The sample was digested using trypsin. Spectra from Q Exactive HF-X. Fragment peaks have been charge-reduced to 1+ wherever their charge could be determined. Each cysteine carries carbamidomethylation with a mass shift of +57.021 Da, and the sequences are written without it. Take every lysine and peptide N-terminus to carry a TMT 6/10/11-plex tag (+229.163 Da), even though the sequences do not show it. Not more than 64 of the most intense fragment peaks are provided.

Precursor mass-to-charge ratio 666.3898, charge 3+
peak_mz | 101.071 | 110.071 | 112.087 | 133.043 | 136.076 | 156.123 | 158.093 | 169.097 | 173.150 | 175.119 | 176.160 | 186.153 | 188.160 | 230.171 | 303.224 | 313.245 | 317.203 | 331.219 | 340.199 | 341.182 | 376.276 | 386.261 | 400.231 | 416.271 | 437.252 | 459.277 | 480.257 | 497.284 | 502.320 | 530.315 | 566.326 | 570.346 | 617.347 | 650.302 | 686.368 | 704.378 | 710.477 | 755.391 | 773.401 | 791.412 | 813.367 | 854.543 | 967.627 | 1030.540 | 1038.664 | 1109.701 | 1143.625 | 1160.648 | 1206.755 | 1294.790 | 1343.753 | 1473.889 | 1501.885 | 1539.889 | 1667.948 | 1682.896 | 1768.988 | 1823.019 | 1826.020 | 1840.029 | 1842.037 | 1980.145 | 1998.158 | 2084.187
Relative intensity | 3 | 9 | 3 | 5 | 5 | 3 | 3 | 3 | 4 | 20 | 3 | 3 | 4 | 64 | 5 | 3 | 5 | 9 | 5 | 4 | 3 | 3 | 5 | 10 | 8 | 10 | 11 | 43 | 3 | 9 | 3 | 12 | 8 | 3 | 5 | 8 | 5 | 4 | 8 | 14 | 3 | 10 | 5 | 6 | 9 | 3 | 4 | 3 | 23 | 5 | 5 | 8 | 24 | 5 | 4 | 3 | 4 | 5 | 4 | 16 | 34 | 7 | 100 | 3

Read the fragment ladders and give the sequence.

Precursor m/z 666.3898, charge 3+, neutral mass 1996.148 Da.

The y ladder begins at 19.018 (water plus a proton) and is read from the C-terminus:
y1 175.119: +156.101 = R
y? 400.231: +225.112 = a gap that fits P + Q (order open)
y? 497.284: +97.053 = P
y? 854.543: +357.259 = K(+229.16)
y? 967.627: +113.084 = L/I
y? 1038.664: +71.037 = A
y? 1109.701: +71.037 = A
y? 1206.755: +97.054 = P
Last y ion to MH+: 790.40 = a gap, left open

Beginning at a proton (1.007), read the b ions from the N-terminus:
b1 331.219: +330.212 = T with the terminal +229.16
b2 459.277: +128.058 = Q
b3 530.315: +71.038 = A
b4 617.347: +87.032 = S
b5 704.378: +87.031 = S
b6 791.412: +87.034 = S
b? 1030.540: +239.128 = a gap, left open
b? 1143.625: +113.085 = L/I

Sequence with mass gaps: TQASSSPAALKP{225.112}R. L stands for leucine or isoleucine, which have the same mass.

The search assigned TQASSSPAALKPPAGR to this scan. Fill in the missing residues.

225.112: PAG, 225.111 by calculation
Peptide mass: 1996.147 Da (calculated).

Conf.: 0.99
Peaks accounted for: 101.071 -> Q immonium | 112.087 -> R-NH3 immonium | 158.093 -> y1-NH3 | 175.119 -> y1 | 230.171 -> cleaved tag | 303.224 -> a1 | 331.219 -> b1 | 400.231 -> y4 | 459.277 -> b2 | 480.257 -> y5-NH3 | 497.284 -> y5 | 502.320 -> a3 | 530.315 -> b3 | 617.347 -> b4 | 686.368 -> b5-H2O | 704.378 -> b5 | 710.477 -> internal PAALK | 773.401 -> b6-H2O | 791.412 -> b6 | 854.543 -> y6 | 967.627 -> y7 | 1030.540 -> b9 | 1038.664 -> y8 | 1109.701 -> y9 | 1143.625 -> b10 | 1206.755 -> y10